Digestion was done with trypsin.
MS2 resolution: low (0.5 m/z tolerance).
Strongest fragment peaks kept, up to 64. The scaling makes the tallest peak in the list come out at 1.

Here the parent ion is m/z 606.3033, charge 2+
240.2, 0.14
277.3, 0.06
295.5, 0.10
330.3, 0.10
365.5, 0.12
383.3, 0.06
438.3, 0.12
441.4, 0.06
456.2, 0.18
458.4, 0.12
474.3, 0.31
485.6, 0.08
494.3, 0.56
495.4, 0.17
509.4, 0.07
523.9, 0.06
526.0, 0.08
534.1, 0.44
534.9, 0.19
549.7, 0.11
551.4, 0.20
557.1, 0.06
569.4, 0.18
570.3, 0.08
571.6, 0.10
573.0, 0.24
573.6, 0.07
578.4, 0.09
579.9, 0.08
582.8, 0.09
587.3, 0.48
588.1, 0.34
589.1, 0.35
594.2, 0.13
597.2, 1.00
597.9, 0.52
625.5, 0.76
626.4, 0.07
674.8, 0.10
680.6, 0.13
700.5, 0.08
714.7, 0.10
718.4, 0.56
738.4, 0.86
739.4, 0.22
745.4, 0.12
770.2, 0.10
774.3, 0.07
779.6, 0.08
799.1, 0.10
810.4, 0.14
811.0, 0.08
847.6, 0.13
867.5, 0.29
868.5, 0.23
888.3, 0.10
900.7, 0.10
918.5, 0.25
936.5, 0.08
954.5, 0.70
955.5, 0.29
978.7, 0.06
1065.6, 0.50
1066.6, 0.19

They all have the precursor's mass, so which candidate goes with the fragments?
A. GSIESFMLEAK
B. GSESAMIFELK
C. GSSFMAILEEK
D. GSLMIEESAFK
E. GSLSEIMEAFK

E. Ion matches (b and y): 5 for A, 2 for B, 3 for C, 6 for D and 13 for E.

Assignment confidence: 99%
Annotation: [(240.2, "b(3)-H2O"), (277.3, "y(2)-NH3"), (456.2, "b(5)-H2O"), (474.3, "b(5)"), (494.3, "y(4)"), (495.4, "y(4) 13C"), (569.4, "b(6)-H2O"), (570.3, "b(6)-H2O 13C"), (587.3, "b(6)"), (597.2, "parent-H2O(2+)"), (625.5, "y(5)"), (626.4, "y(5) 13C"), (700.5, "b(7)-H2O"), (718.4, "b(7)"), (738.4, "y(6)"), (739.4, "y(6) 13C"), (867.5, "y(7)"), (918.5, "b(9)"), (936.5, "y(8)-H2O"), (954.5, "y(8)"), (955.5, "y(8) 13C"), (1065.6, "b(10)"), (1066.6, "b(10) 13C")]